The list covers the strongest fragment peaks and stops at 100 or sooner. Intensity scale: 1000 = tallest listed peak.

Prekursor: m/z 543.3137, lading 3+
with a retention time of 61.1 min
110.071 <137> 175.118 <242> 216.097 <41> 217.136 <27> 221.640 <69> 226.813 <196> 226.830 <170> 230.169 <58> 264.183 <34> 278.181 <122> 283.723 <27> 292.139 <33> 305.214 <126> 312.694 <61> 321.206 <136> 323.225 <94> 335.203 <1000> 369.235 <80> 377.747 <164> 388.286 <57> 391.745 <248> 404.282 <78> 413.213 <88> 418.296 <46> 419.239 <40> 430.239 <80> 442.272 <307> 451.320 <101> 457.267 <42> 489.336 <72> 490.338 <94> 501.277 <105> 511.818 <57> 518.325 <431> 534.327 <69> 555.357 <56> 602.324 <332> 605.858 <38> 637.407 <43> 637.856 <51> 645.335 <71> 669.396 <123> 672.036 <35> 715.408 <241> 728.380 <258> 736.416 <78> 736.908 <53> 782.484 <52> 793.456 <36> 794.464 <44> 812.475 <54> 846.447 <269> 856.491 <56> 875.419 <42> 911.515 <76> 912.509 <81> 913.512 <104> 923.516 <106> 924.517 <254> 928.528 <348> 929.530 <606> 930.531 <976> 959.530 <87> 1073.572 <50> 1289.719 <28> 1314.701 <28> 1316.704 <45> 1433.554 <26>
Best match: [+304.2071]-HLNIMITAGPTR, probability 99%
Elemental formula: C65[13C]7H123N19[15N]2O19S; Mass error: -0.5 ppm; Intensity explained: 40%; Backbone bonds with an ion: 9 of 11; Observed mass: 1626.919 Da; Stretches of unproven order: G9-T11
Fragment matches:
335.203  b3++
602.324  y6+
442.272  b1+
846.447  y8+
391.745  b4++
175.118  y1+
715.408  y7+
110.071  H immonium
305.214  tag ion
669.396  b3+
278.181  b2++
501.277  y5+
413.213  y4-NH3+
959.530  y9+
430.239  y4+
221.640  b1++
555.357  b2+
782.484  b4+
1073.572  y10+
457.267  b5++

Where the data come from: For digestion, trypsin was used. The mass spectrometer used for acquisition was Orbitrap Fusion Lumos.